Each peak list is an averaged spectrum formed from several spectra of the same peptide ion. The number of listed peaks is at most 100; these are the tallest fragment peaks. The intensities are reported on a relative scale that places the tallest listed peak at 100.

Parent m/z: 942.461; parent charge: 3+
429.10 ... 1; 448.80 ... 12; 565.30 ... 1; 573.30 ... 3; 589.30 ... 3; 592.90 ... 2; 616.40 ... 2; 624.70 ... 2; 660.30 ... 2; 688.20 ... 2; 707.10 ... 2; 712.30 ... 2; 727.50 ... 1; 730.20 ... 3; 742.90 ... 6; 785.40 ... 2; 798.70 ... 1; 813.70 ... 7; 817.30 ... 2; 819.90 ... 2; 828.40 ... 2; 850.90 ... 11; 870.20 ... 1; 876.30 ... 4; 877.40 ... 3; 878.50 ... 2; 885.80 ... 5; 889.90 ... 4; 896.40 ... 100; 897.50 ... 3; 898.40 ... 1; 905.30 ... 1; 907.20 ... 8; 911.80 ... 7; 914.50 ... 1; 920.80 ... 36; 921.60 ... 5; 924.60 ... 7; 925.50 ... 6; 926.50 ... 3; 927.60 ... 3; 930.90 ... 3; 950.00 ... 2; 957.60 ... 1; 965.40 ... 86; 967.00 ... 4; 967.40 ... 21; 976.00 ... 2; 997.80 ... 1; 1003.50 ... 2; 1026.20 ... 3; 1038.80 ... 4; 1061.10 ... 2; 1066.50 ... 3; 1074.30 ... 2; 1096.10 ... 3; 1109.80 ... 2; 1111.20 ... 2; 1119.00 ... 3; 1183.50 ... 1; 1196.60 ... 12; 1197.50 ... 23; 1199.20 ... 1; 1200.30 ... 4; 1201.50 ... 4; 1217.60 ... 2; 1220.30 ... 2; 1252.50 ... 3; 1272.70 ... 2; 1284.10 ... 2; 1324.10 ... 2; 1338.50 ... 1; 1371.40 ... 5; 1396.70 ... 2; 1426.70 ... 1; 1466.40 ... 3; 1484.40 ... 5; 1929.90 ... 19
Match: EGDTITIDQDIAVIDTSAAPPEGGSAGPK
Confidence: highly likely, 90%
Alternative assignments: none
Protein: Probable dihydrolipoyllysine-residue succinyltransferase component of 2-oxoglutarate dehydrogenase complex, mitochondrial (kgd2, O94681) | Location: 103-131 | Taxon: Schizosaccharomyces pombe | Residues whose order the peaks leave open: E1-I7, D8-I11, V13-I14, D15-T16, S17-A18, P20-E22, G23-K29
Peak labels: 573.30 y7; 896.40 y10; 448.80 y10++; 967.40 y11; 730.20 b7; 1201.50 b11; 1272.70 b12; 742.90 b14++; 850.90 b16++; 1929.90 b19; 965.40 b19++; 1096.10 y23-H2O++; 920.80 b18-H2O++; 589.30 a6; 817.30 a8; 897.50 y10 isotope

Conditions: Species of origin: Schizosaccharomyces pombe. Dissociation method: CID. MS2 resolution: low (0.5 m/z tolerance).